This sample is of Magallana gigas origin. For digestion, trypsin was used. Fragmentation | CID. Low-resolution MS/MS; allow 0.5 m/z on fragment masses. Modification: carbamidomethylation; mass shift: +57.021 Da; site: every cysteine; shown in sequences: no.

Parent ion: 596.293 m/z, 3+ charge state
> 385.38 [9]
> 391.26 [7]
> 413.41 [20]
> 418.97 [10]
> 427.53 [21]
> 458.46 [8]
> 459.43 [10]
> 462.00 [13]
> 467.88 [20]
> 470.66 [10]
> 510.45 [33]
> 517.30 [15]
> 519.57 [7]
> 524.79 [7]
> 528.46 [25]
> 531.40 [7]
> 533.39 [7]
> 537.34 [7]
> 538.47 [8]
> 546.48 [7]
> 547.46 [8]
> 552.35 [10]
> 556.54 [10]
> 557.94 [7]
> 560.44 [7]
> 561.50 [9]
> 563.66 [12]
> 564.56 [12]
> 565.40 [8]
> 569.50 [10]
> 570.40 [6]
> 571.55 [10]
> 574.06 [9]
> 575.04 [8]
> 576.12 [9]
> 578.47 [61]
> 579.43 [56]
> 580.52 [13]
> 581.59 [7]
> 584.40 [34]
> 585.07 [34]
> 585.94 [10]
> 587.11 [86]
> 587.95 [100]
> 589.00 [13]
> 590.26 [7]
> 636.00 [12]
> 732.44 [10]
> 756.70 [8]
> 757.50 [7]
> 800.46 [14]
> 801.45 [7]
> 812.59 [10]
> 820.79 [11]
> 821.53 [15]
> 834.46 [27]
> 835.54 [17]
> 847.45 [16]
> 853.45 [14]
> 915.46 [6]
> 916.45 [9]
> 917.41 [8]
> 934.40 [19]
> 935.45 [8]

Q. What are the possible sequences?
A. TPLRGDNVSDSQNQQK
Chance of being right: 99%

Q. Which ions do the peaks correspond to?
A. b(8)^2+ (427.53), y(8)^2+ (467.88), b(9)^2+ (470.66), y(4) (517.30), b(10)^2+ (528.46), b(12)^2+ (636.00), y(6) (732.44), b(15)^2+ (820.79), y(7) (847.45), b(8) (853.45), y(8) (934.40), y(8) iso1 (935.45)

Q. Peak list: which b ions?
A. b8, b9, b10, b12 and b15.